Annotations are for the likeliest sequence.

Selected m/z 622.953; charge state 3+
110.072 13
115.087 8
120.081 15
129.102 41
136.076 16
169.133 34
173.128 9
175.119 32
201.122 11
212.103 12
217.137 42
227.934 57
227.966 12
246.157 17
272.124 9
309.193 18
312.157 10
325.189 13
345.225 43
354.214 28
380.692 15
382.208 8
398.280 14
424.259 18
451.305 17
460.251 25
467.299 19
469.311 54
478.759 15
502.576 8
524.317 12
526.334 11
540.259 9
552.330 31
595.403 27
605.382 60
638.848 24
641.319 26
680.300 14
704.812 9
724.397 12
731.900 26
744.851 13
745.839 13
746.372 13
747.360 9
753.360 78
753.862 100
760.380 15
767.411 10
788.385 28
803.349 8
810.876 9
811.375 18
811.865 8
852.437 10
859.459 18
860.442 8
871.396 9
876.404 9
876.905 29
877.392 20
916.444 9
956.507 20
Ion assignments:
imm. H 110.07
imm. Y 136.08
y1 175.12
a2 217.14
y2 246.16
y5++ 312.16
PNI internal 325.19
y3 345.23
y6++ 380.69
PNIV internal 424.26
y4 460.25
y13-NH3++ 745.84
y6 760.38
y14-NH3++ 803.35
y14++ 811.87
y15++ 877.39
Assignment: IMDPNIVGNEHYDVAR and an aluminium ion in place of three protons (+23.958 Da), position not fixed by the fragments [90%]
Protein match: ATP synthase F(1) complex catalytic subunit beta, mitochondrial (Atp5f1b, P56480)
Protein positions: 407-422
Organism: Mus musculus
Measured neutral mass: 1865.837 Da

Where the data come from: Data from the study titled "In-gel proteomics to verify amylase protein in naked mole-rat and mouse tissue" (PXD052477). Organisms in this study: Mus musculus and Heterocephalus glaber. The study asks how naked mole-rat hearts handle glycogen under anoxia and whether amylase protein is present in naked mole-rat and mouse organs. Heart, liver and brain homogenates from both species were separated by SDS-PAGE, and bands in the expected amylase size ranges were excised and analysed by proteomics to verify amylase. Conditions of this sample: extract: in-gel tryptic digest. Enzymatic digestion was performed using trypsin. Mass spectrometer: Orbitrap Exploris 480. Fragmentation method: HCD.